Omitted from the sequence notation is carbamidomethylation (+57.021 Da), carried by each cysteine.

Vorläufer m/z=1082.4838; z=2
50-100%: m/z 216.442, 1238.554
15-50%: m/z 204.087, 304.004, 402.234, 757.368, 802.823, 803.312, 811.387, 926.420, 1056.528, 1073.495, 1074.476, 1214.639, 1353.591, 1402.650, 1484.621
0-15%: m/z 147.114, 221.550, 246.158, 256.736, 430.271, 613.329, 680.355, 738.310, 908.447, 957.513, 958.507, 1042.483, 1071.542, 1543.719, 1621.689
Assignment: GPQLFHMDPSGTFVQ[Deamidated]CDAR
Reliability: favoured, 80%
Precursor neutral mass: 2162.953 Da
Fragment annotation:
ion	m/z
y2	246.158
y11	1238.554
y12	1353.591
y13	1484.621
y14	1621.689
b6	680.355
b7	811.387
b8	926.420
y14-17(2+)	802.823
precursor-18(2+)	1073.495

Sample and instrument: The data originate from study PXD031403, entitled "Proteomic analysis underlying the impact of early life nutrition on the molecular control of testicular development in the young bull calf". Derived from Bos taurus. Experimental condition: material: testes parenchyma. For digestion, trypsin was used. How were the spectra acquired? On Q Exactive, using HCD.